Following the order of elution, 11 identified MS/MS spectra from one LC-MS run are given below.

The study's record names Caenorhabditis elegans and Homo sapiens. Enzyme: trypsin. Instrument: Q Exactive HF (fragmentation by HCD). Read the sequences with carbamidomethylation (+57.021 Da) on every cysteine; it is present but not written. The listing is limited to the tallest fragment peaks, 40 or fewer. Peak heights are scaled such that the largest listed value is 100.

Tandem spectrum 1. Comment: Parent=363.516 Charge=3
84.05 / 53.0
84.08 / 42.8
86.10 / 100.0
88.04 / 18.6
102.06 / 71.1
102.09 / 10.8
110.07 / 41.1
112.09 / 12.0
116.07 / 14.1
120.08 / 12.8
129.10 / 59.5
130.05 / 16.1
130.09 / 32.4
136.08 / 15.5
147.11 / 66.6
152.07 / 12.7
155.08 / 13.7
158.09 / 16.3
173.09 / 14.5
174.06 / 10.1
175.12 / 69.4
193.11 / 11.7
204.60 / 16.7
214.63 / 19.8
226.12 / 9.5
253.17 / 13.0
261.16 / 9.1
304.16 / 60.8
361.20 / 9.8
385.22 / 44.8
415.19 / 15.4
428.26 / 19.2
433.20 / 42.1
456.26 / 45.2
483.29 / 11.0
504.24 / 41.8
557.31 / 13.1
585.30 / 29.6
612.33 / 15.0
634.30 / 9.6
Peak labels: 175.12 y1 | 304.16 y2 | 433.20 y3 | 504.24 y4 | 385.22 b3 | 193.11 b3^2 | 456.26 b4 | 585.30 b5 | 158.09 y1-17 | 415.19 y3-18 | 253.17 b2-17 | 428.26 a4 | 557.31 a5 | 84.05 immonium E-18 | 86.10 immonium L/I | 88.04 immonium D | 102.06 immonium E | 112.09 immonium R-17
Top hit: LRDAEAEER 99%

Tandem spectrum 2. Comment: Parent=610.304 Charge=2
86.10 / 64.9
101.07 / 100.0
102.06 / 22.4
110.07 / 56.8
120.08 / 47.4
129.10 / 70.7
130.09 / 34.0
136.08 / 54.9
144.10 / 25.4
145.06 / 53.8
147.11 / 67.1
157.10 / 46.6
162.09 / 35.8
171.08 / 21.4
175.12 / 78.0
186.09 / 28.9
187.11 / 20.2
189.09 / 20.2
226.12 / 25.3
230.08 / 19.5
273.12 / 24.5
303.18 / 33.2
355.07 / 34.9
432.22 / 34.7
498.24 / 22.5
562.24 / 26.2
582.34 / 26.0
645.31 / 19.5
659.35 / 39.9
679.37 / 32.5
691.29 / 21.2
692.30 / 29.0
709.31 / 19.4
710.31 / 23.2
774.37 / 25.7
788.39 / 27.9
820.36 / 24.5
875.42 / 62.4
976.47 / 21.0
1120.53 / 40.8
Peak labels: 175.12 y1 | 303.18 y2 | 432.22 y3 | 659.35 y5 | 875.42 y7 | 976.47 y8 | 1120.53 y10 | 157.10 b2 | 788.39 b8 | 226.12 b3-18 | 129.10 a2 | 86.10 immonium L/I | 101.07 immonium Q | 102.06 immonium E
Top hit: VGSTSENIEQR 90%

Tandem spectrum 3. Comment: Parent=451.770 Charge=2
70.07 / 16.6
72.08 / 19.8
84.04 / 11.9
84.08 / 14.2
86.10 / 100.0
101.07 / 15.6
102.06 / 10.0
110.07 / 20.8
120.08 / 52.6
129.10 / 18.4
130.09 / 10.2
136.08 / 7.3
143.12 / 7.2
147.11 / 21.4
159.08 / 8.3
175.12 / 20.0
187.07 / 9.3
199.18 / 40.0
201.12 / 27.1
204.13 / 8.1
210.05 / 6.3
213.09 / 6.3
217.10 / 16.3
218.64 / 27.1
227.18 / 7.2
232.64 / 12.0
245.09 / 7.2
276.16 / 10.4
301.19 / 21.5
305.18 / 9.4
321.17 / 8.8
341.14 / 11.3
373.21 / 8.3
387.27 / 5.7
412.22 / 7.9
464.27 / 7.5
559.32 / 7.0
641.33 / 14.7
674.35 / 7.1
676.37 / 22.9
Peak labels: 147.11 y1 | 204.13 y2 | 305.18 y3 | 676.37 y7 | 227.18 b2 | 129.10 y1-18 | 130.09 y1-17 | 199.18 a2 | 84.04 immonium Q-17 | 84.08 immonium K-17 | 86.10 immonium L/I | 101.07 immonium Q
Top hit: IITAQATGK 98%

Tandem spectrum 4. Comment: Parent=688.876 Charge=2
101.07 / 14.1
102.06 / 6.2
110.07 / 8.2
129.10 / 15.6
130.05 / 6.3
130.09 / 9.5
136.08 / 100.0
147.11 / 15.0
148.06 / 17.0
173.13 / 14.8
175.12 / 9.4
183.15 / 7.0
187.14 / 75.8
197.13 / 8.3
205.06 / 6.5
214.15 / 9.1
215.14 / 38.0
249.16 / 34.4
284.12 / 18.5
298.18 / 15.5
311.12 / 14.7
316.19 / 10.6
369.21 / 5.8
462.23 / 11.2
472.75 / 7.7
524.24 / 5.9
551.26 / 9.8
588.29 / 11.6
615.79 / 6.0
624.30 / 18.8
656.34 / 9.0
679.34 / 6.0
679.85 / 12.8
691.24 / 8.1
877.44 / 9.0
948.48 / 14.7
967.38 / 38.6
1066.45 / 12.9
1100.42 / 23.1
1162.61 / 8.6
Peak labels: 147.11 y1 | 462.23 y4 | 877.44 y8 | 948.48 y9 | 1162.61 y11 | 215.14 b2 | 316.19 b3 | 129.10 y1-18 | 130.09 y1-17 | 197.13 b2-18 | 298.18 b3-18 | 187.14 a2
Top hit: TITLANSTINSNK 99%

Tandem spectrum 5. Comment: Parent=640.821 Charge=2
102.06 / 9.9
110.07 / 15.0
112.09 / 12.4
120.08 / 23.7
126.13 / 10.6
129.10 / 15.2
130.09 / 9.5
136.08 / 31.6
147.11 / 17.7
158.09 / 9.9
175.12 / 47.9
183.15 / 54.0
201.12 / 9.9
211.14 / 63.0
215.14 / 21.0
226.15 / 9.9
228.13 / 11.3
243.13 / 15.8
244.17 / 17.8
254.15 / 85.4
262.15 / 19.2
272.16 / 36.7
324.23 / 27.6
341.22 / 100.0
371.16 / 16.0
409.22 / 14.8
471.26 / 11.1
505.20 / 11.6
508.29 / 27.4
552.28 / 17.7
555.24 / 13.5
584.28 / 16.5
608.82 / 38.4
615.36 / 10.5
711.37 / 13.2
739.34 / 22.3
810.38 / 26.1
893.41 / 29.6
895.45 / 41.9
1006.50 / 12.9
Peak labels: 175.12 y1 | 615.36 y5 | 584.28 y9^2 | 243.13 b2 | 158.09 y1-17 | 552.28 y9-64^2 | 215.14 a2 | 608.82 p-64^2 | 102.06 immonium E | 112.09 immonium R-17 | 120.08 immonium F
Top hit: LEEFM[Oxidation]AQLQR 90%

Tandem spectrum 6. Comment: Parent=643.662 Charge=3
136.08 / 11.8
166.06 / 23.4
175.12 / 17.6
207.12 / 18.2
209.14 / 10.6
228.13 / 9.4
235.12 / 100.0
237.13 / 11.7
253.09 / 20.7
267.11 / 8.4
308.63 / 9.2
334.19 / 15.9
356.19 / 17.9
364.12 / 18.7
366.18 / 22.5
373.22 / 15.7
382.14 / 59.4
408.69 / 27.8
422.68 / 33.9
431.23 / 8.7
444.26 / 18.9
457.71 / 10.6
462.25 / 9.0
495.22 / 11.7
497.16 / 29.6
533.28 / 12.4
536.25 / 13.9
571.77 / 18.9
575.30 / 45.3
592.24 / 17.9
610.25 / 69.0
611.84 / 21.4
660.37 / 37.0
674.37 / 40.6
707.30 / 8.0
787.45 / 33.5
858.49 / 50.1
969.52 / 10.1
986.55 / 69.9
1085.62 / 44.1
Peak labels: 175.12 y1 | 373.22 y3 | 444.26 y4 | 575.30 y5 | 674.37 y6 | 787.45 y7 | 858.49 y8 | 986.55 y9 | 1085.62 y10 | 611.84 y11^2 | 660.37 y12^2 | 366.18 b3 | 495.22 b4 | 610.25 b5 | 707.30 b6 | 422.68 b7^2 | 536.25 b9^2 | 571.77 b10^2 | 356.19 y3-17 | 969.52 y9-17 | 592.24 b5-18 | 207.12 internal PH-28 | 209.14 internal HV-28 | 228.13 internal VQ | 235.12 internal PH | 237.13 internal HV | 253.09 internal DH | 267.11 internal HE | 334.19 internal PHV | 364.12 internal DHE-18 | 382.14 internal DHE | 462.25 internal PHVQ | 497.16 internal DHED | 533.28 internal PHVQA
Top hit: IDHEDPHVQALVMAPTR 99%

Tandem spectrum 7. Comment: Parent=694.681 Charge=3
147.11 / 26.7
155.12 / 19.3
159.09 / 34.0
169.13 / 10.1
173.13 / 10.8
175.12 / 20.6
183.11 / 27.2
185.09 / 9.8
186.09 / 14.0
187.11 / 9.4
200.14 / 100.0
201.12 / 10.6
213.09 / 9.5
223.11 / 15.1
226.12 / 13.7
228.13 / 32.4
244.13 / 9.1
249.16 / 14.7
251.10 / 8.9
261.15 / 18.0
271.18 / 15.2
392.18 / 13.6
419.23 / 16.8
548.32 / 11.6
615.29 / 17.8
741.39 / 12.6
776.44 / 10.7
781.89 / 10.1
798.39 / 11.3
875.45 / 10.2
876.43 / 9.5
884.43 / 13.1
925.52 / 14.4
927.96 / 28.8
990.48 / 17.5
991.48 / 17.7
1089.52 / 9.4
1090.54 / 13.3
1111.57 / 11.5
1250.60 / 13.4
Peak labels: 147.11 y1 | 261.15 y2 | 419.23 y4 | 798.39 y14^2 | 884.43 y16^2 | 927.96 y17^2 | 228.13 b2 | 244.13 y2-17 | 200.14 a2 | 173.13 internal IS-28 | 183.11 internal IS-18 | 187.11 internal SV | 201.12 internal IS | 159.09 immonium W
Top hit: NISTASVGDRELYAWGTNK 90%

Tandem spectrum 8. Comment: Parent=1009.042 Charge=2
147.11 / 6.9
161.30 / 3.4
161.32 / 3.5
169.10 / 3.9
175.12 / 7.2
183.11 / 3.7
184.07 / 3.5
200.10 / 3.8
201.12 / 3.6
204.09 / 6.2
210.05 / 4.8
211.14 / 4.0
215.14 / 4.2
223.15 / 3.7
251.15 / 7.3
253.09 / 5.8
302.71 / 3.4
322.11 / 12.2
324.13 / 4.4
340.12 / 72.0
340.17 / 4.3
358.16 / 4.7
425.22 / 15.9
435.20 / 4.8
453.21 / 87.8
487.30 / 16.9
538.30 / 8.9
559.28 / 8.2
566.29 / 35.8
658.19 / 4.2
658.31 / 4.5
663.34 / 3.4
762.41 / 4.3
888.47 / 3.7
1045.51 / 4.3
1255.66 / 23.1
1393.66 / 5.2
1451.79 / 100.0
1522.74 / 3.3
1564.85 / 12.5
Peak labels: 175.12 y1 | 487.30 y4 | 1045.51 y10 | 1255.66 y12 | 1451.79 y14 | 1564.85 y15 | 340.12 b3 | 453.21 b4 | 566.29 b5 | 663.34 b6 | 762.41 b7 | 322.11 b3-18 | 435.20 b4-18 | 425.22 a4 | 538.30 a5 | 169.10 internal AP | 183.11 internal LS-18 | 200.10 internal QA | 201.12 internal LS | 211.14 internal IP | 223.15 internal HL-28 | 251.15 internal HL | 253.09 internal DH
Top hit: SDHLIPVPLSSAPTDQAIR 90%

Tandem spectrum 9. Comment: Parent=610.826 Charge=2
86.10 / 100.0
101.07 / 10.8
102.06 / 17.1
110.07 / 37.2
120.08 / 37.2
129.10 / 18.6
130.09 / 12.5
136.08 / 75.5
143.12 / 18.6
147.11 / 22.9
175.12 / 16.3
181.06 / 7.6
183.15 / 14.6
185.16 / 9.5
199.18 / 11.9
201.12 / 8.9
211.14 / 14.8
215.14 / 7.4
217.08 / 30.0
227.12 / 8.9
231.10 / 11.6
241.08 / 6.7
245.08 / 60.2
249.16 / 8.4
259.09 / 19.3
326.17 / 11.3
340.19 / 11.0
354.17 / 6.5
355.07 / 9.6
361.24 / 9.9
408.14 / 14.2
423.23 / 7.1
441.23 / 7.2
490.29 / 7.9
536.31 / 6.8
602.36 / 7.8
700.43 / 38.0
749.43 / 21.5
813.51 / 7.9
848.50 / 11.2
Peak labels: 147.11 y1 | 361.24 y3 | 490.29 y4 | 700.43 y6 | 813.51 y7 | 245.08 b2 | 408.14 b3 | 129.10 y1-18 | 130.09 y1-17 | 217.08 a2 | 183.15 internal LP-28 | 211.14 internal LP | 215.14 internal TL | 231.10 internal ET | 340.19 internal PLE | 441.23 internal PLET | 86.10 immonium L/I | 102.06 immonium E | 136.08 immonium Y
Top hit: DEYLPLETLK 99%

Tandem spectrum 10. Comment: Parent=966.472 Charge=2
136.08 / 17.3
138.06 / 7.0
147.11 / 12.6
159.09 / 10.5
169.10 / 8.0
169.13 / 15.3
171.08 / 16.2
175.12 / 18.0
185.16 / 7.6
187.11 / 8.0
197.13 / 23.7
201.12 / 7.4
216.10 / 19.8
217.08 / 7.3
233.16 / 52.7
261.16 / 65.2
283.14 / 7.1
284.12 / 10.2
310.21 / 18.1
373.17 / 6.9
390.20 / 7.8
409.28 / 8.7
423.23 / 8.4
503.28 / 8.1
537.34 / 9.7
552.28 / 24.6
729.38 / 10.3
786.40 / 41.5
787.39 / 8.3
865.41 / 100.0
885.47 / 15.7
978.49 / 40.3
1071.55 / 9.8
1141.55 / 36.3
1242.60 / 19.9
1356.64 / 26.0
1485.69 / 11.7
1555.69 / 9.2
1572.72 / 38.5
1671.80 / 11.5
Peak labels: 175.12 y1 | 423.23 y3 | 552.28 y4 | 865.41 y7 | 978.49 y8 | 1141.55 y9 | 1242.60 y10 | 1356.64 y11 | 1485.69 y12 | 1572.72 y13 | 1671.80 y14 | 261.16 b2 | 1555.69 y13-17 | 233.16 a2 | 169.10 internal VS-18 | 187.11 internal VS | 216.10 internal NT | 217.08 internal SE | 136.08 immonium Y
Top hit: FLVSENTYLPTDETFR 99%

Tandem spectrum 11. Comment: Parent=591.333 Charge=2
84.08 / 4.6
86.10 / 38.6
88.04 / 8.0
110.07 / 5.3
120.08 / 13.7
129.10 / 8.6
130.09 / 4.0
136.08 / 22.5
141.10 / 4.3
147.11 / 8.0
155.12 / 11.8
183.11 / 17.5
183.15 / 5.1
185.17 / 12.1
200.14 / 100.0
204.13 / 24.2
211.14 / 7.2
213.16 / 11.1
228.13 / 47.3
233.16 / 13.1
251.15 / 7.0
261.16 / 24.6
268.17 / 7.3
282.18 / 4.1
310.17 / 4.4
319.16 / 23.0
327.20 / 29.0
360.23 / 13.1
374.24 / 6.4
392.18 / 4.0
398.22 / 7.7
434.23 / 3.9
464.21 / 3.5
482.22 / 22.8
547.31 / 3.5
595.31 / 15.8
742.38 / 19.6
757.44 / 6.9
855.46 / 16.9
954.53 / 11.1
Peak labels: 147.11 y1 | 204.13 y2 | 319.16 y3 | 482.22 y4 | 595.31 y5 | 742.38 y6 | 855.46 y7 | 954.53 y8 | 228.13 b2 | 327.20 b3 | 129.10 y1-18 | 130.09 y1-17 | 464.21 y4-18 | 310.17 b3-17 | 200.14 a2 | 185.17 internal LV-28 | 213.16 internal LV | 233.16 internal IF-28 | 261.16 internal IF | 360.23 internal VIF | 374.24 internal IFL | 392.18 internal LYD | 84.08 immonium K-17 | 86.10 immonium L/I | 88.04 immonium D | 120.08 immonium F | 136.08 immonium Y
Top hit: NLVIFLYDGK 99%
Probable second peptide in the scan: IHFPLAAYTPLISAEK (3+), giving 251.15 b2 | 398.22 b3 | 434.23 y4 | 547.31 y5 | 757.44 y7